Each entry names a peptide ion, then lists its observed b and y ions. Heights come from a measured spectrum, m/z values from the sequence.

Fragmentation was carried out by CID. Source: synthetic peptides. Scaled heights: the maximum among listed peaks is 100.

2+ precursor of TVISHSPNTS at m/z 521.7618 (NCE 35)
(201.123; 36) = b2
(207.098; 8) = y2
(269.653; 48) = b5++
(314.207; 6) = b3
(365.162; 2) = y7++
(401.239; 2) = b4
(418.193; 8) = y4
(418.717; 6) = b8++
(421.704; 45) = y8++
(469.241; 86) = b9++
(471.238; 16) = y9++
(505.225; 14) = y5
(538.298; 5) = b5
(625.330; 5) = b6
(642.284; 5) = y6
(729.316; 19) = y7
(836.426; 19) = b8
(842.400; 100) = y8
(937.474; 1) = b9

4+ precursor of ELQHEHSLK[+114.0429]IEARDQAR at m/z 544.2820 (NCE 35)
(175.119; 1) = y1
(243.134; 2) = b2
(358.694; 100) = y6++
(371.193; 3) = b3
(374.215; 7) = y3
(387.680; 4) = b6++
(400.886; 3) = y9+++
(406.207; 2) = b9+++
(423.215; 4) = y7++
(431.196; 5) = b7++
(438.581; 4) = y10+++
(443.902; 2) = b10+++
(467.592; 19) = y11+++
(479.757; 29) = y8++
(486.916; 2) = b11+++
(487.738; 3) = b8++
(489.242; 2) = y4
(508.251; 6) = b4
(513.278; 13) = y12+++
(556.292; 7) = y13+++
(562.629; 2) = b13+++
(600.826; 28) = y9++
(601.978; 70) = y14+++
(608.807; 2) = b9++
(637.294; 5) = b5
(643.657; 1) = b15+++
(645.343; 12) = y5
(657.368; 11) = y10++
(665.349; 2) = b10++
(667.336; 2) = b16+++
(682.359; 2) = y16+++
(700.884; 34) = y11++
(716.380; 3) = y6
(729.870; 12) = b11++
(769.413; 4) = y12++
(774.353; 2) = b6
(833.935; 2) = y13++
(843.440; 1) = b13++

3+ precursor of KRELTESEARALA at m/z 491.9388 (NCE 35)
(203.139; 7) = y2
(215.642; 2) = y4++
(264.169; 3) = b4++
(285.203; 5) = b2
(314.692; 14) = b5++
(315.682; 2) = y6++
(359.198; 10) = y7++
(379.214; 46) = b6++
(414.246; 22) = b3
(422.730; 24) = b7++
(423.719; 2) = y8++
(430.277; 22) = y4
(474.243; 31) = y9++
(501.314; 98) = y5
(522.770; 14) = b9++
(527.330; 15) = b4
(600.820; 12) = b10++
(628.378; 49) = b5
(630.357; 61) = y6
(636.339; 86) = b11++
(673.357; 14) = y12++
(692.881; 100) = b12++
(717.389; 100) = y7
(757.420; 24) = b6
(846.432; 19) = y8
(947.479; 2) = y9

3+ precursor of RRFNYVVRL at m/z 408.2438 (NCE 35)
(288.203; 14) = y2
(387.271; 100) = y3
(418.730; 29) = b6++
(468.264; 29) = b7++
(486.340; 43) = y4

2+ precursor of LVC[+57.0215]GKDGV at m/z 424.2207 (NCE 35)
(213.160; 29) = b2
(318.145; 27) = y6++
(367.679; 6) = y7++
(373.190; 13) = b3
(475.251; 18) = y5
(635.282; 100) = y6
(730.355; 1) = b7
(734.350; 2) = y7

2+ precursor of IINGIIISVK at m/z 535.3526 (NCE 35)
(227.175; 31) = b2
(246.181; 1) = y2
(333.213; 11) = y3
(341.218; 6) = b3
(398.240; 4) = b4
(422.269; 2) = y8++
(446.297; 9) = y4
(478.811; 6) = y9++
(511.324; 7) = b5
(559.381; 18) = y5
(624.408; 5) = b6
(672.465; 5) = y6
(729.487; 15) = y7
(737.492; 6) = b7
(843.530; 100) = y8
(956.614; 3) = y9

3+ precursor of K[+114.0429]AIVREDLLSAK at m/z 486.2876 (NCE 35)
(147.113; 2) = y1
(218.150; 2) = y2
(305.182; 3) = y3
(314.182; 8) = b2
(341.722; 2) = b5++
(406.243; 2) = b6++
(418.266; 4) = y4
(427.266; 8) = b3
(463.756; 15) = b7++
(466.264; 16) = y8++
(515.798; 36) = y9++
(520.298; 5) = b8++
(526.335; 4) = b4
(531.350; 11) = y5
(572.340; 100) = y10++
(576.840; 8) = b9++
(607.859; 46) = y11++
(620.356; 7) = b10++
(646.377; 7) = y6
(655.875; 6) = b11++
(775.420; 2) = y7

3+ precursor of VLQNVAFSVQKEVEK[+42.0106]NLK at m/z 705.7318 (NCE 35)
(213.160; 3) = b2
(260.197; 3) = y2
(341.218; 5) = b3
(374.240; 1) = y3
(451.253; 1) = y7++
(455.261; 5) = b4
(515.301; 6) = y8++
(544.345; 5) = y4
(554.330; 15) = b5
(579.330; 2) = y9++
(607.848; 5) = b11++
(625.367; 8) = b6
(628.864; 24) = y10++
(672.380; 28) = y11++
(673.388; 27) = y5
(721.904; 5) = b13++
(745.914; 20) = y12++
(772.435; 9) = b7
(781.433; 74) = y13++
(786.425; 3) = b14++
(830.967; 8) = y14++
(859.467; 2) = b8
(871.478; 6) = b15++
(887.989; 52) = y15++
(901.499; 3) = y7
(928.499; 19) = b16++
(952.018; 100) = y16++
(958.536; 3) = b9
(985.041; 9) = b17++
(1008.560; 7) = y17++
(1029.594; 2) = y8
(1086.594; 2) = b10

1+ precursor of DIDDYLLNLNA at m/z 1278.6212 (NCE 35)
(544.309; 4) = y5
(622.235; 2) = b5
(657.393; 4) = y6
(735.320; 10) = b6
(820.456; 3) = y7
(848.404; 28) = b7
(962.447; 18) = b8
(1050.510; 2) = y9
(1075.531; 100) = b9
(1189.573; 25) = b10

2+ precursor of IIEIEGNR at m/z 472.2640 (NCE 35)
(175.119; 2) = y1
(227.175; 32) = b2
(289.162; 1) = y2
(346.183; 21) = y3
(356.218; 20) = b3
(359.180; 3) = y6++
(415.722; 2) = y7++
(588.310; 26) = y5
(598.345; 9) = b5
(717.353; 100) = y6
(830.437; 4) = y7

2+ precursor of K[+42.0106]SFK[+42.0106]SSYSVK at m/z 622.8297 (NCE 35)
(246.181; 4) = y2
(258.145; 22) = b2
(333.213; 18) = y3
(405.213; 24) = b3
(456.727; 1) = b7++
(494.261; 14) = y8++
(496.277; 13) = y4
(500.243; 1) = b8++
(537.777; 1) = y9++
(575.319; 36) = b4
(583.309; 27) = y5
(662.351; 4) = b5
(670.341; 96) = y6
(749.383; 2) = b6
(840.446; 51) = y7
(912.446; 6) = b7
(987.515; 100) = y8
(999.478; 3) = b8
(1074.547; 27) = y9
(1098.547; 6) = b9

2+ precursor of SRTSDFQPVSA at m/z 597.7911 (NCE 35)
(177.087; 5) = y2
(276.155; 2) = y3
(373.208; 54) = y4
(411.691; 2) = b7++
(432.220; 1) = b4
(460.217; 11) = b8++
(501.267; 12) = y5
(509.751; 55) = b9++
(547.247; 4) = b5
(553.267; 84) = b10++
(648.335; 2) = y6
(694.315; 9) = b6
(822.374; 100) = b7
(919.427; 1) = b8
(951.442; 2) = y9
(1018.495; 48) = b9

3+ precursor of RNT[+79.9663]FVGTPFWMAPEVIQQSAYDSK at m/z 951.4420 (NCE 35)
(349.172; 18) = y3
(349.655; 4) = b5++
(399.685; 3) = y7++
(452.165; 2) = b3
(512.235; 21) = y4
(550.750; 3) = b9++
(569.791; 4) = y10++
(583.272; 26) = y5
(599.234; 1) = b4
(634.312; 12) = y11++
(643.790; 8) = b10++
(670.304; 42) = y6
(682.838; 100) = y12++
(698.302; 18) = b5
(709.310; 16) = b11++
(718.357; 16) = y13++
(744.828; 8) = b12++
(755.324; 4) = b6
(783.877; 14) = y14++
(793.355; 16) = b13++
(798.363; 21) = y7
(856.371; 19) = b7
(857.876; 33) = b14++
(876.917; 39) = y15++
(907.410; 33) = b15++
(926.421; 39) = y8
(963.952; 4) = b16++
(998.977; 21) = y17++
(1027.982; 14) = b17++
(1039.505; 40) = y9
(1049.501; 5) = y18++
(1078.012; 16) = y19++
(1092.011; 18) = b18++
(1100.492; 14) = b9
(1127.546; 17) = y20++
(1135.527; 13) = b19++
(1138.574; 14) = y10
(1171.045; 9) = b20++
(1201.080; 2) = y21++
(1252.577; 12) = b21++
(1267.616; 4) = y11
(1286.572; 11) = b10
(1291.587; 2) = y22++
(1348.609; 4) = y23++
(1353.607; 3) = b23++
(1364.669; 91) = y12
(1417.612; 14) = b11
(1435.706; 17) = y13
(1488.649; 25) = b12
(1566.747; 5) = y14
(1813.813; 1) = b15